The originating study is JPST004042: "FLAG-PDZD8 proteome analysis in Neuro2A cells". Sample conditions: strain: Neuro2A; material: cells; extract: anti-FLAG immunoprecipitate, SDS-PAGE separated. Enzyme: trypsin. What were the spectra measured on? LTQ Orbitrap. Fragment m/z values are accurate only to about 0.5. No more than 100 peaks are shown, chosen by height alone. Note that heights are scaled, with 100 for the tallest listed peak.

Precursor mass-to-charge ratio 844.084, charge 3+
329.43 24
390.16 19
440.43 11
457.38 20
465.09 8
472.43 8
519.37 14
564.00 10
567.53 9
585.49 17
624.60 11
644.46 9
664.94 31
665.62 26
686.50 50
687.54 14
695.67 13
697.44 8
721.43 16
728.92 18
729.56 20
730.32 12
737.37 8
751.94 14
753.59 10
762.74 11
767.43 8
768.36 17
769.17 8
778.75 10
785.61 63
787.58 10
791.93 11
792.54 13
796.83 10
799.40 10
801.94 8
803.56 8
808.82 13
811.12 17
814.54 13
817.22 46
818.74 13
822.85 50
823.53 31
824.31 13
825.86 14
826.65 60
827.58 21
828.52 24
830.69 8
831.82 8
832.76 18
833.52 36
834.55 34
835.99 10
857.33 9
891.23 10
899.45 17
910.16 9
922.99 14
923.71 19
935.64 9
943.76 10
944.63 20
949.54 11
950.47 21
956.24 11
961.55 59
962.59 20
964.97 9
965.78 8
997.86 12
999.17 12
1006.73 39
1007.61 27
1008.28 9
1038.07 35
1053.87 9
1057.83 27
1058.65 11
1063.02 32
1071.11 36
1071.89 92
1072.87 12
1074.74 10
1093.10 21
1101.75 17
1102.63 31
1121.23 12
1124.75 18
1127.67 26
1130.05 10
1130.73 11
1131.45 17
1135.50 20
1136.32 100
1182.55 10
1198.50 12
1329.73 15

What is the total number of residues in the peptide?
Its length is 21 residues.

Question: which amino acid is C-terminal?
It is arginine (R).

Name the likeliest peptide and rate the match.
M[Oxidation]LEENTNILKFGYQFTQQGPR, probability 99%

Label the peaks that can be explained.
329.43,y3
457.38,y4
585.49,y5
686.50,y6
833.52,y7
1124.75,y9
664.94,y11²⁺
728.92,y12²⁺
949.54,y16²⁺
1006.73,y17²⁺
1071.11,y18²⁺
519.37,b4
922.99,b15²⁺
1101.75,b18²⁺
1130.05,b19²⁺
785.61,b13²⁺ or y13²⁺
961.55,y8 or b8
687.54,y6 iso1

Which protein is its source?
Tropomodulin-3 (Tmod3, Q9JHJ0), residues 308 to 328.

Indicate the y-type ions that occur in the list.
y3, y4, y5, y6, y7, y9, y11, y12, y16, y17 and y18.